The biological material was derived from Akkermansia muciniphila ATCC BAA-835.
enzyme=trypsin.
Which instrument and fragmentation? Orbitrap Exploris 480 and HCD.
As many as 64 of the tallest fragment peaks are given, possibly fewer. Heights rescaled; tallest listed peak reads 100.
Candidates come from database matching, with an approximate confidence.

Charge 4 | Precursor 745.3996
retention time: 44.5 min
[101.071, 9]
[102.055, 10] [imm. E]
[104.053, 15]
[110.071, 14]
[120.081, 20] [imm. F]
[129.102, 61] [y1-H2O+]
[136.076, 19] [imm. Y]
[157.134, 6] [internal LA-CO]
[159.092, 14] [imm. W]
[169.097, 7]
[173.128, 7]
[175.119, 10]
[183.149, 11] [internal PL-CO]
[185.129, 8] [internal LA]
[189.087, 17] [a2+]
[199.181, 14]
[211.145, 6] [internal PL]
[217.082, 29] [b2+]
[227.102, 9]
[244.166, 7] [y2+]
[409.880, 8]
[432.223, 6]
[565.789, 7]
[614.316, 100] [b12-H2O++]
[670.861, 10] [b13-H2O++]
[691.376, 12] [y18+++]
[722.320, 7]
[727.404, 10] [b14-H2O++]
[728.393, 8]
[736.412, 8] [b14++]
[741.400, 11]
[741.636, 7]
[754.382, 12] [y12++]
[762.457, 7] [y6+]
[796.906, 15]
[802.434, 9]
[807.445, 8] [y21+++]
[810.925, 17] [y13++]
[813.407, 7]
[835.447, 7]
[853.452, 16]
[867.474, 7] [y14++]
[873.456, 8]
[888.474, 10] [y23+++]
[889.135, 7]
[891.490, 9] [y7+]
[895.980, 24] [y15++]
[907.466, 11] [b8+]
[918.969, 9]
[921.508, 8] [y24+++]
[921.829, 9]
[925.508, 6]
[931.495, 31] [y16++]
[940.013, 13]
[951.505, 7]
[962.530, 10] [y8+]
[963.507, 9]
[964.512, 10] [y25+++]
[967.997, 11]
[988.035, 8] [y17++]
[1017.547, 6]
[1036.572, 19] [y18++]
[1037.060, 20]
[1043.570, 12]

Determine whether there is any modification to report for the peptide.
No, none to report.

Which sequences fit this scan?
SEVDKYGKPLAGIIEETWAEFSRKPK
Match probability: 0.99

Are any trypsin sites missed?
The sequence shows 2: after K5 and R23.

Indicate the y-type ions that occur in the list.
y2, y6, y7, y8, y12, y13, y14, y15, y16, y17, y18, y21, y23, y24 and y25.